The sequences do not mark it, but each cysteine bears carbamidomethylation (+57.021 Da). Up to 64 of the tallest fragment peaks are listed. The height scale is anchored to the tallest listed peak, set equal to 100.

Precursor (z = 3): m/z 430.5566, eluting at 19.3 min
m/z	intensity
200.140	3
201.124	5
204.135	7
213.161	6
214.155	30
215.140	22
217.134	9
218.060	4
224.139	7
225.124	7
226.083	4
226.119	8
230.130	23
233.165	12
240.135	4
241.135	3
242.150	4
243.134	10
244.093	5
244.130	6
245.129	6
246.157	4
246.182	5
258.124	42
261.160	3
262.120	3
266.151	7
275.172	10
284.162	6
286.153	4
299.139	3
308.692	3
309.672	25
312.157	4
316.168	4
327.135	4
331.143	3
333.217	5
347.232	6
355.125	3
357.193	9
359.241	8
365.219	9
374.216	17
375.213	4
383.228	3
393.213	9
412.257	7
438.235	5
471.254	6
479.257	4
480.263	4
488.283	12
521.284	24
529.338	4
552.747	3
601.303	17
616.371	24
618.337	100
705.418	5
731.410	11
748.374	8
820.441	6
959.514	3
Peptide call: CGLEVDKELAR
Confidence in the match: 90%
Calculated monoisotopic mass: 1288.6445 Da; Precursor error: +2.7 ppm; Bonds covered: 7 of 10; Neutral mass: 1288.648 Da; Cleavage: one end was not made by the enzyme; Residues whose order the peaks leave open: C1-G2, E4-V5, A10-R11
Annotation: {"616.371": "y5", "488.283": "y4", "731.410": "y6", "359.241": "y3", "471.254": "y4-17", "480.263": "y8^2", "218.060": "b2", "246.157": "y2", "959.514": "y8", "308.692": "y5^2", "331.143": "b3"}

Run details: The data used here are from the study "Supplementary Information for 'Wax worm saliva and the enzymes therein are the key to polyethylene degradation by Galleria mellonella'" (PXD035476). The sample analysed here came from Galleria mellonella. The study asks whether wax worm (Galleria mellonella larva) saliva and its enzymes oxidize and depolymerize polyethylene. Saliva proteins were profiled by shotgun proteomics, and fractions from size exclusion and ion exchange chromatography were analysed to narrow down candidate oxidases. The sample: material: saliva; time: larva; medium: beeswax. Proteolysis was carried out with trypsin. Recorded on Q Exactive HF.